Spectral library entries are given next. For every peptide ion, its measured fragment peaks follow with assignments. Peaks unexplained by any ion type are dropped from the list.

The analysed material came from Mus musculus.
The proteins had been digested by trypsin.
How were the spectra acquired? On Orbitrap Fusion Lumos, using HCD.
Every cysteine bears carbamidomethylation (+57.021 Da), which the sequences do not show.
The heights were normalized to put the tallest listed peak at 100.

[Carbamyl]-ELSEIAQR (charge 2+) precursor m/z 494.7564
145.061/21 [a(1)]
173.056/80 [b(1)]
175.119/13 [y(1)]
199.071/4 [int(SE-H2O)]
201.123/4 [int(LS)]
215.139/9 [int(EI-CO)]
217.082/7 [int(SE)]
243.134/2 [int(EI)]
258.145/3 [a(2)]
286.140/20 [b(2)]
303.177/9 [y(2)]
312.156/7 [int(LSE-H2O)]
330.166/4 [int(LSE)]
355.161/10 [b(3)-H2O]
357.188/4 [y(3)-NH3]
373.170/3 [b(3)]
374.214/37 [y(3)]
470.271/3 [y(4)-NH3]
484.204/7 [b(4)-H2O]
487.298/44 [y(4)]
598.333/3 [y(5)-H2O]
616.341/37 [y(5)]
685.362/6 [y(6)-H2O]
703.373/100 [y(6)]
798.444/3 [y(7)-H2O]
799.433/3 [y(7)-NH3]
816.455/58 [y(7)]
Reliability: fairly high, 90%

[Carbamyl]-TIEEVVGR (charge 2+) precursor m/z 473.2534
175.120/8 [y(1)]
232.141/19 [y(2)]
240.134/24 [b(2)-H2O]
331.207/20 [y(3)]
387.190/9 [b(3)]
430.277/30 [y(4)]
559.321/55 [y(5)]
670.347/12 [y(6)-H2O]
688.362/100 [y(6)]
801.448/25 [y(7)]
Reliability: fairly high, 90%